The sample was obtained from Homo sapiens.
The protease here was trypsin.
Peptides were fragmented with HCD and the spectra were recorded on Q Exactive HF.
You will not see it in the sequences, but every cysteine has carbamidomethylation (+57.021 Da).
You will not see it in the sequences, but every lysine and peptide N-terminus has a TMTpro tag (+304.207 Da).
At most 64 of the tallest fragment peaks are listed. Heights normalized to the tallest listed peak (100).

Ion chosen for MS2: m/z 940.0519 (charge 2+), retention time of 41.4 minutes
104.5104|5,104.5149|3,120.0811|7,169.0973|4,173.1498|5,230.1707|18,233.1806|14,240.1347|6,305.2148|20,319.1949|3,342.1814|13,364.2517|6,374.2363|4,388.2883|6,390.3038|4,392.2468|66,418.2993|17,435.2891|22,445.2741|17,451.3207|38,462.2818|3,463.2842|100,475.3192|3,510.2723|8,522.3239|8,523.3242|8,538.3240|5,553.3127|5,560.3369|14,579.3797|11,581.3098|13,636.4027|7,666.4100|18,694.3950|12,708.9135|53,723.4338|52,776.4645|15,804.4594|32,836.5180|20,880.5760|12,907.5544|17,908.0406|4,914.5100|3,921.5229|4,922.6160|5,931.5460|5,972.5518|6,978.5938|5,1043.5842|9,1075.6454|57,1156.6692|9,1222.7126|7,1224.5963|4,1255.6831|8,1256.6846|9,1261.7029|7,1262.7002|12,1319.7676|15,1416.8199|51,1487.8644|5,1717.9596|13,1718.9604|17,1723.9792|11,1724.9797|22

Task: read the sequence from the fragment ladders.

Precursor m/z = 940.0519, charge = 2+, neutral mass = 1878.089 Da.

y ladder (C-terminus first), start = water + proton (19.018):
y1 451.3207: +432.3029 = K(+304.21)
y2 579.3797: +128.0590 = Q
y3 666.4100: +87.0303 = S
y4 723.4338: +57.0238 = G
y5 836.5180: +113.0842 = L/I
y6 907.5544: +71.0364 = A
y7 978.5938: +71.0394 = A
y8 1075.6454: +97.0516 = P
y9 1222.7126: +147.0672 = F
y10 1319.7676: +97.0550 = P
y11 1416.8199: +97.0523 = P
y12 1487.8644: +71.0445 = A
The gap from the last y ion to the whole peptide (MH+) is 391.23, which corresponds to S with the terminal +304.21

The b ions, taken from the N-terminus, build up from a proton (1.007):
b1 392.2468: +391.2395 = S with the terminal +304.21
b2 463.2842: +71.0374 = A
b3 560.3369: +97.0527 = P
b5 804.4594: +244.1225 = tentatively F + P, or L/I + M, order unknown
b7 972.5518: +168.0924 = tentatively A + P, order unknown
b8 1043.5842: +71.0324 = A
b9 1156.6692: +113.0850 = L/I

We match the spectrum to SAPPFPAAIGSQK, calculated mass 1878.086 Da. Telling L from I takes more than these masses.

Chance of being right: 99%
Fragment annotation: F immonium 120.0811 | int. AP 169.0973 | int. PAA 240.1347 | tag ion 305.2148 | int. PPF 342.1814 | a(1) 364.2517 | b(1) 392.2468 | a(2) 435.2891 | b(2)-H2O 445.2741 | y(1) 451.3207 | b(2) 463.2842 | int. PPFPA 510.2723 | y(8)++ 538.3240 | b(3) 560.3369 | y(2) 579.3797 | int. PPFPAA 581.3098 | y(3) 666.4100 | y(11)++ 708.9135 | y(4) 723.4338 | a(5) 776.4645 | b(5) 804.4594 | y(5) 836.5180 | y(6) 907.5544 | precursor-NH3++ 931.5460 | b(7) 972.5518 | y(7) 978.5938 | b(8) 1043.5842 | y(8) 1075.6454 | b(9) 1156.6692 | y(9) 1222.7126 | y(10) 1319.7676 | y(11) 1416.8199 | y(12) 1487.8644